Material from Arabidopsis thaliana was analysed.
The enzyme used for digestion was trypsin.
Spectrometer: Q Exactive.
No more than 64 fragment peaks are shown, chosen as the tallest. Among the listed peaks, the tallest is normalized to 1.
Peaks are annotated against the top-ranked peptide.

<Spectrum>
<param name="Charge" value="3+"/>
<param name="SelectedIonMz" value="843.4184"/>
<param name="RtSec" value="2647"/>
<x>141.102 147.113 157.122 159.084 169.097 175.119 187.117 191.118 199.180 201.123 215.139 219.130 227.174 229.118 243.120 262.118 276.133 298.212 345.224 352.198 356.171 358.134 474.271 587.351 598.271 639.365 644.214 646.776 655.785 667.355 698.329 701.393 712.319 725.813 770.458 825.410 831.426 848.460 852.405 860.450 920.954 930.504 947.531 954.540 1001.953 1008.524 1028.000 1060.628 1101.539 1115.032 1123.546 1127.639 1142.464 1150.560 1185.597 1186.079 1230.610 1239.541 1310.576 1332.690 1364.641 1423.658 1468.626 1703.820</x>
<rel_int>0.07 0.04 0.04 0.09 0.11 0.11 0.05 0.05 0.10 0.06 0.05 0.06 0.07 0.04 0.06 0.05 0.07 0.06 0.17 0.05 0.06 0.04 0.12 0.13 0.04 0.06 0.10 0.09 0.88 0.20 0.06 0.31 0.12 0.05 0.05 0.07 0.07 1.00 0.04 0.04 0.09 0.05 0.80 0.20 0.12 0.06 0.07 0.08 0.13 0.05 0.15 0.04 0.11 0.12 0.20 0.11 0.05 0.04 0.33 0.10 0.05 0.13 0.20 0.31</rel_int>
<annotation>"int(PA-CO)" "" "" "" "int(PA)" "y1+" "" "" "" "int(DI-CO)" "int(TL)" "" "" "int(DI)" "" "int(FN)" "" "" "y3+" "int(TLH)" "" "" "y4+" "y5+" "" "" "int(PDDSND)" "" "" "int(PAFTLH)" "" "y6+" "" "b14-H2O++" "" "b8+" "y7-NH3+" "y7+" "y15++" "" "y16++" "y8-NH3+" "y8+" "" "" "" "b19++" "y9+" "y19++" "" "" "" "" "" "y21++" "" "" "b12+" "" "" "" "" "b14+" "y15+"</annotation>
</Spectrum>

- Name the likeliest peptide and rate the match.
    GTPAFTLHPDDSNDIVFNLEGIR 0.99

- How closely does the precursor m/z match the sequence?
  Compared with the calculated m/z (843.4187), the error amounts to -0.4 ppm.

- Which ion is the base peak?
  Identity of m/z 848.460: y7+ - the last 7 residues (FNLEGIR), charge 1+.

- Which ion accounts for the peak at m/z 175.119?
  The peak at m/z 175.119 belongs to y1+, i.e. the last residue (R), charge 1+.

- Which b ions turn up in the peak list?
  b8, b12, b14 and b19.